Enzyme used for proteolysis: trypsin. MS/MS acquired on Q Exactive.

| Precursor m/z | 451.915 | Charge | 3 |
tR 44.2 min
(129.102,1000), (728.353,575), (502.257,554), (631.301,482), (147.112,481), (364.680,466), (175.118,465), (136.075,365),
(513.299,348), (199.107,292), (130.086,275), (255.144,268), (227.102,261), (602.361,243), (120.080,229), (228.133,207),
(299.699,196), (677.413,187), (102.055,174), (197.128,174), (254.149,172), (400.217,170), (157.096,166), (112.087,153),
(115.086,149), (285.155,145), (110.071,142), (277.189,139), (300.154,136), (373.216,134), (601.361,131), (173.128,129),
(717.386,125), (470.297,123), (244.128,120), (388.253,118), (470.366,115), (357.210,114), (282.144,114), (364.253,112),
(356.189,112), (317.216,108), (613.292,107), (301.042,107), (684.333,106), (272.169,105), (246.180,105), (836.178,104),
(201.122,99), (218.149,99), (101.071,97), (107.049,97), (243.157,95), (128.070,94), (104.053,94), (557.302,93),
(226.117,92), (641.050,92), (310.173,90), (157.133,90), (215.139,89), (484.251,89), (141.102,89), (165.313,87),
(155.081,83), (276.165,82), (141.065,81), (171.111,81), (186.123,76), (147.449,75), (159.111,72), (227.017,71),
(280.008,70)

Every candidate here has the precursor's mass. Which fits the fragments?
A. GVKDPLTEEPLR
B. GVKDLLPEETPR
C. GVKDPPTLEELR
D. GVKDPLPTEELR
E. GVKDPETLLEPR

Answer: B
The matched b and y ions number 3 for A, 10 for B, 3 for C, 3 for D and 4 for E.

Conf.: 99%
Fragment ions: 175.118 -> y1 | 272.169 -> y2 | 373.216 -> y3 | 502.257 -> y4 | 631.301 -> y5 | 728.353 -> y6 | 364.680 -> y6++ | 157.096 -> b2 | 400.217 -> b4 | 513.299 -> b5 | 255.144 -> y2-NH3 | 356.189 -> y3-NH3 | 484.251 -> y4-H2O | 613.292 -> y5-H2O | 129.102 -> a2 | 357.210 -> int. KDL | 470.297 -> int. KDLL | 102.055 -> imm. E | 112.087 -> imm. R-NH3